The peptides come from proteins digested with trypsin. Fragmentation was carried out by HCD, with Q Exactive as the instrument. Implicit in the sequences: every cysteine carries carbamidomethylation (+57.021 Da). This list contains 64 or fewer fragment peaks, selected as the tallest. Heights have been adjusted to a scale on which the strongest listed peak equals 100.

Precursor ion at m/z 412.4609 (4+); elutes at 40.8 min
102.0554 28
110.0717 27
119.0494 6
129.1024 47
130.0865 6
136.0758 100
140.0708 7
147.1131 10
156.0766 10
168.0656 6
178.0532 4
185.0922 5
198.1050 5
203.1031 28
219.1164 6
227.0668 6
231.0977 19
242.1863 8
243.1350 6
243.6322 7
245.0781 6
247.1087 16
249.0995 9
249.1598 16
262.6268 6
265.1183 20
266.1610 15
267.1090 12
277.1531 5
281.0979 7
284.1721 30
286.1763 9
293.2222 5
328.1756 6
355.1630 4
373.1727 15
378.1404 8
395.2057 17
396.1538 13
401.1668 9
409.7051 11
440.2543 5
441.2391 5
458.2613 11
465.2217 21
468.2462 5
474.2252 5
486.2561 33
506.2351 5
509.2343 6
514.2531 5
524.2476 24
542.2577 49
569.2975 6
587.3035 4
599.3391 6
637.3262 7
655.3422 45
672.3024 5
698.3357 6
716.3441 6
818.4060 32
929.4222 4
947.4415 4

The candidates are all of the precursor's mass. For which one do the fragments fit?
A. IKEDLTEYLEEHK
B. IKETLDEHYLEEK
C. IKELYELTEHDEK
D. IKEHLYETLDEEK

A fits best. Ion matches (b and y): 14 for A, 7 for B, 2 for C and 3 for D.

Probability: 0.99
Ion assignments: 102.0554 Imm-E; 110.0717 Imm-H; 129.1024 y1-H2O; 130.0865 y1-NH3; 136.0758 Imm-Y; 147.1131 y1; 198.1050 y3-H2O(2+); 203.1031 int. TE-CO; 219.1164 y5(3+); 227.0668 int. ED-H2O; 231.0977 int. TE; 242.1863 b2; 243.1350 int. LE; 243.6322 b4(2+); 245.0781 int. ED; 249.0995 int. EH-H2O; 249.1598 int. YL-CO; 262.6268 y4-H2O(2+); 266.1610 y2-H2O; 267.1090 int. EH; 277.1531 int. YL; 284.1721 y2; 328.1756 y5(2+); 355.1630 int. KED-H2O; 373.1727 int. KED; 378.1404 int. EEH-H2O; 395.2057 y3-H2O; 396.1538 int. EEH; 409.7051 y6(2+); 458.2613 a4; 465.2217 y7-H2O(2+); 468.2462 b4-H2O; 474.2252 y7(2+); 486.2561 b4; 509.2343 int. LEEH; 524.2476 y4-H2O; 542.2577 y4; 599.3391 b5; 637.3262 y5-H2O; 655.3422 y5; 818.4060 y6; 947.4415 y7